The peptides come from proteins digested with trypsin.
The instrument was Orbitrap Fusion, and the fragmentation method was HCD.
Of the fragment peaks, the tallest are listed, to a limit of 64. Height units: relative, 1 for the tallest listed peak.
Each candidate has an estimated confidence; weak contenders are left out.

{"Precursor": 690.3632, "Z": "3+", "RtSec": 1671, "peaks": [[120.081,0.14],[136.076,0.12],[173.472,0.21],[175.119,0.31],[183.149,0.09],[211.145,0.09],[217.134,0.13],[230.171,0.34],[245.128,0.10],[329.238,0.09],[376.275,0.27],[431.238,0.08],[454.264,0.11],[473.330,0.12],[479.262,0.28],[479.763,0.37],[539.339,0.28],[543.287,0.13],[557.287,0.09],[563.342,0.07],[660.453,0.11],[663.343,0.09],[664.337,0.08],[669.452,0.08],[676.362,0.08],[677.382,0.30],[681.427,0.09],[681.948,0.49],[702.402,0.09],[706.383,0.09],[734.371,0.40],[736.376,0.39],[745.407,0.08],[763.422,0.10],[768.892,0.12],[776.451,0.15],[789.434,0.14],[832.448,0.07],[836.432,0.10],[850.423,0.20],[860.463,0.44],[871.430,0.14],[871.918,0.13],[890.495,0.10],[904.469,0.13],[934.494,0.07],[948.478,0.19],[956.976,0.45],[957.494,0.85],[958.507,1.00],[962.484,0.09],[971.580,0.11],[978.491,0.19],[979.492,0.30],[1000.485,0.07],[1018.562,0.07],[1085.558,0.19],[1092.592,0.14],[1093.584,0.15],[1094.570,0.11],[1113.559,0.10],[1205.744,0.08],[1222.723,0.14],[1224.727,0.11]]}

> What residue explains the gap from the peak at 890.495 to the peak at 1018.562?
The spacing comes out at 128.067. That corresponds to glutamine (Q), residue mass 128.059.

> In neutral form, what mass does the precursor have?
2068.068 Da, found by subtracting 1.00728 from the m/z and multiplying the difference by 3.

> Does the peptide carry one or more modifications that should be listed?
Yes, it bears a TMT 6/10/11-plex tag on the N-terminus and a TMT 6/10/11-plex tag on K13.

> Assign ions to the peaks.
{"y1 +K(+229.16)": 376.275, "y2 +Y": 539.339, "y3 +Y": 702.402, "y4 +S": 789.434, "y5 +D": 904.469, "b3 +(+229.16)-LGY": 563.342, "b4 +N": 677.382, "b5 +V": 776.451, "b6 +N": 890.495, "b7 +Q": 1018.562, "imm F": 120.081, "imm Y": 136.076, "tag ion": 230.171}

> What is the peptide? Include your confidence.
(+229.16)-LGYNVNQFDSYYK(+229.16), 0.99

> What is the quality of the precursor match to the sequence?
We calculate m/z 690.3630, so the error is +0.3 ppm.